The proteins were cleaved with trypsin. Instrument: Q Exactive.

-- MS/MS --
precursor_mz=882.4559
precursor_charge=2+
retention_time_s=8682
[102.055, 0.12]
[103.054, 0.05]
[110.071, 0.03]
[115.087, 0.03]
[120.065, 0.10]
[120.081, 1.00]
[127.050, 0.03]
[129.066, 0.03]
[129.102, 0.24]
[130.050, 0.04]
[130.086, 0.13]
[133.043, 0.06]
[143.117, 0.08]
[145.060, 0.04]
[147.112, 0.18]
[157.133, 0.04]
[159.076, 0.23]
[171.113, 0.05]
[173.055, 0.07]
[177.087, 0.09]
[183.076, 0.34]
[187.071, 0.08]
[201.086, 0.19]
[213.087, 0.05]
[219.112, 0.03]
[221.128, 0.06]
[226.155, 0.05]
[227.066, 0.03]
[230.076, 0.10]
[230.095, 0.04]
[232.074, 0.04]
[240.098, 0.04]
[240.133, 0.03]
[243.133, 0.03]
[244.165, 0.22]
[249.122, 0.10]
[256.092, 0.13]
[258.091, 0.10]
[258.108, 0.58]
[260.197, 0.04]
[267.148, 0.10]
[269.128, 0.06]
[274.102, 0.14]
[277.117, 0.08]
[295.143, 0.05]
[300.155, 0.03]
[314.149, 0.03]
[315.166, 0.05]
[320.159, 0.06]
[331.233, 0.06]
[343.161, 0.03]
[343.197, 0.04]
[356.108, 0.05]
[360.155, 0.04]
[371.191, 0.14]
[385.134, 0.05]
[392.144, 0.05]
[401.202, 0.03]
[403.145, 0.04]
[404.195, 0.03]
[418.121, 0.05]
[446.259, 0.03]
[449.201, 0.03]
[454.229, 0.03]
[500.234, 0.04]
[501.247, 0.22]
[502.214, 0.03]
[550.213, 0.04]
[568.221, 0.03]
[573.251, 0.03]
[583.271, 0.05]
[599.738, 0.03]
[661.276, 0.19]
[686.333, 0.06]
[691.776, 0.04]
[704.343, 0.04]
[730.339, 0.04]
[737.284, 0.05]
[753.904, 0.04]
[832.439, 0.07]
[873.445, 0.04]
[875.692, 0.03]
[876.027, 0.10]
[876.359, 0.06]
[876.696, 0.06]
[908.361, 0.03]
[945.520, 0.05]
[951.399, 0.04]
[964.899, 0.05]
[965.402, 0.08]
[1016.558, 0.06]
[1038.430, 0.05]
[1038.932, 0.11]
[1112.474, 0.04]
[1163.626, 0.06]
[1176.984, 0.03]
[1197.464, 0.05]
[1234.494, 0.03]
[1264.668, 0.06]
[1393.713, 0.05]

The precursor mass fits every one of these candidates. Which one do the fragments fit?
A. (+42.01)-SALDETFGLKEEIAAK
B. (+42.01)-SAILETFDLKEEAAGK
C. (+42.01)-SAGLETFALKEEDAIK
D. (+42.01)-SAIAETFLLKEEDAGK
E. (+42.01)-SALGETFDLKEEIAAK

The peptide is (+42.01)-SAGLETFALKEEDAIK (C).

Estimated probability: 99%
Ions assigned:
- 147.11: y1
- 260.20: y2
- 331.23: y3
- 446.26: y4
- 704.34: y6
- 832.44: y7
- 945.52: y8
- 1016.56: y9
- 1163.63: y10
- 1264.67: y11
- 1393.71: y12
- 753.90: y13²⁺
- 130.05: b1
- 201.09: b2
- 258.11: b3
- 371.19: b4
- 500.23: b5
- 129.10: y1-H2O
- 130.09: y1-NH3
- 686.33: y6-H2O
- 183.08: b2-H2O
- 240.10: b3-H2O
- 583.27: b6-H2O
- 730.34: b7-H2O
- 102.06: a1
- 343.20: a4
- 873.45: p-H2O²⁺
- 129.07: internal-AG
- 143.12: internal-GL-CO
- 159.08: internal-DA-CO
- 171.11: internal-GL
- 187.07: internal-DA
- 219.11: internal-FA
- 221.13: internal-TF-CO
- 243.13: internal-LE
- 249.12: internal-TF
- 300.16: internal-GLE
- 320.16: internal-TFA
- 401.20: internal-GLET
- 449.20: internal-ETFA
- 502.21: internal-KEED
- 120.08: imm(F)